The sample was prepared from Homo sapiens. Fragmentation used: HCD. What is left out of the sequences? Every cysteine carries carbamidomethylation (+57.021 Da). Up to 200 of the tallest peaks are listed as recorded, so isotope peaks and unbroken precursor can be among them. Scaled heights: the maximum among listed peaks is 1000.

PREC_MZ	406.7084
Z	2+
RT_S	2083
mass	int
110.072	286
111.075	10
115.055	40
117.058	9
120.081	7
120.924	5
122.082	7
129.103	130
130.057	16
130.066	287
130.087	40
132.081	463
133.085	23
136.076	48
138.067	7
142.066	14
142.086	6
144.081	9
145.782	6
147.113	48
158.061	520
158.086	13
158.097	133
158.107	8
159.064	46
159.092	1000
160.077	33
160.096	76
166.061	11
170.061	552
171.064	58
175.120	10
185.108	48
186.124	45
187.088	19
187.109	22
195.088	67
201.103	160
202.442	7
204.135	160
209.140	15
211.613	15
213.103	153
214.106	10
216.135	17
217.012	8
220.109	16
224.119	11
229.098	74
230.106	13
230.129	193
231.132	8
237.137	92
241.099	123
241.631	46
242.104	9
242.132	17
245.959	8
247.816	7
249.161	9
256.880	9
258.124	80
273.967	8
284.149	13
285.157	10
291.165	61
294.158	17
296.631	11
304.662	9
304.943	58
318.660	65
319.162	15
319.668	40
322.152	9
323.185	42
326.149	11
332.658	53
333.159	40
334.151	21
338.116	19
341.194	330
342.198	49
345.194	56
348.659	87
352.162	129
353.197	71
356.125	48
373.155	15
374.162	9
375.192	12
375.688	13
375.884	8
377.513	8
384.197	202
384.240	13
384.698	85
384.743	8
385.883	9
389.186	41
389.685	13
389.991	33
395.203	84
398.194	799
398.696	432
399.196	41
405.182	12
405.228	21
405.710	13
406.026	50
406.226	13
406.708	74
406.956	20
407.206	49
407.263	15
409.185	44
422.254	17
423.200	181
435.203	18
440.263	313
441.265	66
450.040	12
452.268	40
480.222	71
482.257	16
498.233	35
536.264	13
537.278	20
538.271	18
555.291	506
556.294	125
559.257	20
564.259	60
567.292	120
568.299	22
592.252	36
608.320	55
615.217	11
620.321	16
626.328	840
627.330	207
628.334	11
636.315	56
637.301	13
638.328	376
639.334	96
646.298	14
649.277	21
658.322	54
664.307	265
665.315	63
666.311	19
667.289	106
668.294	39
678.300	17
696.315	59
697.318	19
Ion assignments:
y1: 147.11
y2: 204.14
y3: 341.19
y4: 440.26
y5: 555.29
y6: 626.33
b2: 258.12
b3: 373.16
y1-H2O: 129.10
y1-NH3: 130.09
y2-H2O: 186.12
y2-NH3: 187.11
y3-H2O: 323.19
y4-H2O: 422.25
y5-H2O: 537.28
y6-H2O: 608.32
y6-H2O^2: 304.66
a2: 230.13
precursor-NH3^2: 398.19
precursor^2: 406.71
int HG: 195.09
int VH-CO: 209.14
int VH: 237.14
int VHG: 294.16
int DVH: 352.16
int DVHG: 409.19
int ADVH: 423.20
immonium H: 110.07
immonium W: 159.09
immonium H isotope: 111.08
immonium W isotope: 160.10
a2 isotope: 231.13
y3 isotope: 342.20
precursor-NH3^2 isotope: 398.70
precursor-NH3^2 2nd isotope: 399.20
precursor^2 isotope: 407.21
y4 isotope: 441.27
y5 isotope: 556.29
y6 isotope: 627.33
y6 2nd isotope: 628.33
Candidate: WADVHGK, probability 0.99
Calculated mass: 811.3977 Da; Bond coverage: 6 of 6; Protein: T-complex protein 10A homolog 1 (TCP10L, Q8TDR4); Protein positions: 68-74; Order not shown by the fragments: none